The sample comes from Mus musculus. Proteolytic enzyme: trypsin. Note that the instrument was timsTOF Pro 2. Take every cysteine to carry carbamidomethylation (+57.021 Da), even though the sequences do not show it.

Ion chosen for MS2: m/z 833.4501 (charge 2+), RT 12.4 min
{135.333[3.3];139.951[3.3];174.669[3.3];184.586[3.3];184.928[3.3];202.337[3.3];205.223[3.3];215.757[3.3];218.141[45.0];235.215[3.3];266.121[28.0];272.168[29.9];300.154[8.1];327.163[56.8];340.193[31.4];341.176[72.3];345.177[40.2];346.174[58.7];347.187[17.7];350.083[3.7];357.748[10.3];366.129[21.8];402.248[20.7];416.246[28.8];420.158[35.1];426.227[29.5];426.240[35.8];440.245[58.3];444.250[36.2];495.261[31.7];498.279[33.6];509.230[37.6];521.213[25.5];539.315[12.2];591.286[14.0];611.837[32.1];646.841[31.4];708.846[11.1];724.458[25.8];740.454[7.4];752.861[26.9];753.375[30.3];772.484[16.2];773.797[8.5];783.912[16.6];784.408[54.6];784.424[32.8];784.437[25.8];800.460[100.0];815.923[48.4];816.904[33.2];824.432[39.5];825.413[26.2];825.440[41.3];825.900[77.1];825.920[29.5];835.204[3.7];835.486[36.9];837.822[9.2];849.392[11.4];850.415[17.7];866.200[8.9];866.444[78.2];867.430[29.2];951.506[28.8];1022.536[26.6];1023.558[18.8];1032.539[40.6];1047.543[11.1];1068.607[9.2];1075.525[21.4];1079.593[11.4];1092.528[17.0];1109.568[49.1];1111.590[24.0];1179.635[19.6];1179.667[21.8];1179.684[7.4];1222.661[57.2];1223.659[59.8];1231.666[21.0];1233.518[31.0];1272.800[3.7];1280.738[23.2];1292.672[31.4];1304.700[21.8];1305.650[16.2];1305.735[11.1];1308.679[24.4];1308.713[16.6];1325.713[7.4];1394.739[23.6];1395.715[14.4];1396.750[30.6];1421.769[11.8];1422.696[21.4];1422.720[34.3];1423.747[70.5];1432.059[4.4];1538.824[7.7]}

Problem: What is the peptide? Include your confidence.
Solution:
  VSGTVISRPPGQENPK (confidence 99%)

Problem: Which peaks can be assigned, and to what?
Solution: y8 866.444, y9 1022.536, y10 1109.568, y11 1222.661, y11^2 611.837, y15^2 783.912, b4 345.177, b5 444.250, b8 800.460, b12 1179.635, b13 1308.679, b14 1422.720, y3-NH3 341.176, y10-NH3 1092.528, y12-NH3 1304.700, b4-H2O 327.163, b5-H2O 426.240, b6-H2O 539.315, a14 1394.739, precursor-H2O^2 824.432, y11 iso1 1223.659